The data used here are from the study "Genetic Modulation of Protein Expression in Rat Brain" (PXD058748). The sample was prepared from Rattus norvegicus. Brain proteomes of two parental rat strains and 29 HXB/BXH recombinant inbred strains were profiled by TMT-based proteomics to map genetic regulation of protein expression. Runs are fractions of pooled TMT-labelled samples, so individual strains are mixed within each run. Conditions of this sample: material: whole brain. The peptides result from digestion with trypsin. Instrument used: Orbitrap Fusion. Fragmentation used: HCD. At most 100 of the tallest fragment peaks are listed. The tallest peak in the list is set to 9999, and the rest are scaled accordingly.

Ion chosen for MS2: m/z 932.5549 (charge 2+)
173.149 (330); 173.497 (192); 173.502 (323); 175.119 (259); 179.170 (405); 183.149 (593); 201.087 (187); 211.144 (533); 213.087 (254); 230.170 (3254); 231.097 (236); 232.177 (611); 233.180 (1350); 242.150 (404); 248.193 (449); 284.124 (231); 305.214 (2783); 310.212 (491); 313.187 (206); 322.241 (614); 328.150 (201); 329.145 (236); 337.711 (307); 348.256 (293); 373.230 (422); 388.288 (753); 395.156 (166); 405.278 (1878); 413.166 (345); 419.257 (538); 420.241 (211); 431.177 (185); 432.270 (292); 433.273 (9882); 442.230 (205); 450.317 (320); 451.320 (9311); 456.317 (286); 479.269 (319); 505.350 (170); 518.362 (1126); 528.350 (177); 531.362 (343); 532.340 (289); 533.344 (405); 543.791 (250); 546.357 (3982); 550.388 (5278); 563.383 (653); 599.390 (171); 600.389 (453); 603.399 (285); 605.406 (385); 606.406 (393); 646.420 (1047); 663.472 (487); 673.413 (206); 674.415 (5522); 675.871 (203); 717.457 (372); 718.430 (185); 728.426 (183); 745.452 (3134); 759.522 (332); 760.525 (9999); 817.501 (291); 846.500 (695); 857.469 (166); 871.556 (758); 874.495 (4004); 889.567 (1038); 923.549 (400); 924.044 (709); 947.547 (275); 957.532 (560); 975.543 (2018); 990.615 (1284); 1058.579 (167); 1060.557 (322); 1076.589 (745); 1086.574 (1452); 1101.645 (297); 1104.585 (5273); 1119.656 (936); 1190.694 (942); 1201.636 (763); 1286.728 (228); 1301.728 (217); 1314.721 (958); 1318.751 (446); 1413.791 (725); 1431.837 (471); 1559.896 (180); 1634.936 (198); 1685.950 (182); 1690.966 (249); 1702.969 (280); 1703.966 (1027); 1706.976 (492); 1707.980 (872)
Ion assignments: 451.320: y1 +K[TMTpro] | 550.388: y2 +V | 663.472: y3 +I | 760.525: y4 +P | 889.567: y5 +E | 990.615: y6 +T | 1119.656: y7 +E | 1190.694: y8 +A | 1318.751: y9 +Q | 1431.837: y10 +L | 433.273: b1 +[TMTpro]-Q | 546.357: b2 +L | 674.415: b3 +Q | 745.452: b4 +A | 874.495: b5 +E | 975.543: b6 +T | 1104.585: b7 +E | 1201.636: b8 +P | 1314.721: b9 +I | 1413.791: b10 +V | 871.556: y5-18 | 1101.645: y7-18 | 1301.728: y9-17 | 528.350: b2-18 | 728.426: b4-17 | 857.469: b5-17 | 957.532: b6-18 | 1086.574: b7-18 | 405.278: a1 | 518.362: a2 | 646.420: a3 | 717.457: a4 | 846.500: a5 | 947.547: a6 | 1076.589: a7 | 1286.728: a9 | 923.549: prec-18^2+ | 924.044: prec-17^2+ | 183.149: internal PI-28 | 201.087: internal AE | 211.144: internal PI | 213.087: internal ET-18 | 231.097: internal ET | 242.150: internal LQ | 310.212: internal PIV | 313.187: internal LQA | 328.150: internal TEP | 329.145: internal QAE | 431.177: internal AETE | 442.230: internal LQAE | 305.214: intact tag
Possible sequences:
1. [TMTpro]-QLQAETEPIVK[TMTpro] (prob. 99%)
Formula: C71[13C]14H144N16[15N]4O25 | Calculated monoisotopic mass: 1863.0963 Da | Mass error: -0.5 ppm | Share of listed intensity explained: 80% | Backbone bonds with an ion: 10 of 10 | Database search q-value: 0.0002 | Measured neutral mass: 1863.095 Da | Stretches of unproven order: none